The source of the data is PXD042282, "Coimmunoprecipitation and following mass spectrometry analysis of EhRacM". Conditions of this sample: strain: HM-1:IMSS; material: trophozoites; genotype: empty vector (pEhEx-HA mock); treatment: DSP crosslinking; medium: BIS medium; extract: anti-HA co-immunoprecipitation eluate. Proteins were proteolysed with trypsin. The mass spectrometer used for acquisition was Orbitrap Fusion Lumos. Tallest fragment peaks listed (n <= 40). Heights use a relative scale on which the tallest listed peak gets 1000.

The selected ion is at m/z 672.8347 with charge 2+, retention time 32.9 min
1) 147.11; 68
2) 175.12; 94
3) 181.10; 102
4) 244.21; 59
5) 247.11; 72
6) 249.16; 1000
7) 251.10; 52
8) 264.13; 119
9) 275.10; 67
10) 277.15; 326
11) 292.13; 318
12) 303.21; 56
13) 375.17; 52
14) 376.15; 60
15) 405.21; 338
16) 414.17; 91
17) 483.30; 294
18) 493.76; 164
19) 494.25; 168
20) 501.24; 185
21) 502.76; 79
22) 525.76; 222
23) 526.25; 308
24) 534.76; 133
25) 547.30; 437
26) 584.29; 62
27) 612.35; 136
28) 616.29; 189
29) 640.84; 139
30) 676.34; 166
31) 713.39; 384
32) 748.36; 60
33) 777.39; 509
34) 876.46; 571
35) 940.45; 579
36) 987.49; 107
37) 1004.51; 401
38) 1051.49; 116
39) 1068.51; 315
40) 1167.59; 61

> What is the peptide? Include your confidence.
LYQYTEPM(ox)RK
Certainty: near certain, 99%
Competing matches: none

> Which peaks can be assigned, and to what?
147.11 y1, 249.16 a2, 264.13 int(YQ-CO), 277.15 b2, 292.13 int(YQ), 303.21 y2, 405.21 b3, 483.30 y4-CH4SO, 502.76 y8-CH4SO++, 525.76 y8-H2O++, 526.25 y8-NH3++, 534.76 y8++, 547.30 y4, 584.29 y9-CH4SO++, 612.35 y5-CH4SO, 616.29 y9++, 640.84 parent-CH4SO++, 676.34 y5, 713.39 y6-CH4SO, 777.39 y6, 876.46 y7-CH4SO, 940.45 y7, 1004.51 y8-CH4SO, 1051.49 y8-NH3, 1068.51 y8, 1167.59 y9-CH4SO

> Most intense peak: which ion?
The signal at m/z 249.16 is annotated a2: the first 2 residues (LY), charge 1+, minus CO.